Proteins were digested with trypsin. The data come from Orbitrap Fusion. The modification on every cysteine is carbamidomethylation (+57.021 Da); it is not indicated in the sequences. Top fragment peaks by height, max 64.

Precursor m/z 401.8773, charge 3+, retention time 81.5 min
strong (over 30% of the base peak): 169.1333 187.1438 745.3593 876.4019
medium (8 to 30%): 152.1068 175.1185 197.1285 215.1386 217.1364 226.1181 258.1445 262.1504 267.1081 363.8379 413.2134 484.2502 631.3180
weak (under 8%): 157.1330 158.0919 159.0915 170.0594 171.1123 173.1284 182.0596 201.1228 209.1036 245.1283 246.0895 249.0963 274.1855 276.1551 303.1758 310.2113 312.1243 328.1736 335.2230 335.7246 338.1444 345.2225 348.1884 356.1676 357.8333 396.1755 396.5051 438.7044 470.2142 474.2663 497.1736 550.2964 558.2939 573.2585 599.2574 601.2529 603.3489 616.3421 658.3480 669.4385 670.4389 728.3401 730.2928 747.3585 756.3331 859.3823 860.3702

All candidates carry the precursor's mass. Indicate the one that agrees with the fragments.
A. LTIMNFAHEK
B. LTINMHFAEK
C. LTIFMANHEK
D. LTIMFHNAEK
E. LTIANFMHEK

The answer is A. b and y ions with a match: 8 for A, 5 for B, 5 for C, 5 for D and 5 for E.

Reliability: 0.99
Fragment matches: 187.14 -> a2, 876.40 -> y7, 745.36 -> y6, 413.21 -> y3, 215.14 -> b2, 484.25 -> y4, 267.11 -> int(HE), 197.13 -> b2-H2O, 631.32 -> y5, 258.14 -> y2-H2O, 209.10 -> int(AH), 470.21 -> int(NFAH), 246.09 -> int(MN), 438.70 -> y7++, 276.16 -> y2, 249.10 -> int(HE-H2O), 338.14 -> int(AHE), 728.34 -> y6-NH3, 859.38 -> y7-NH3, 310.21 -> b3-H2O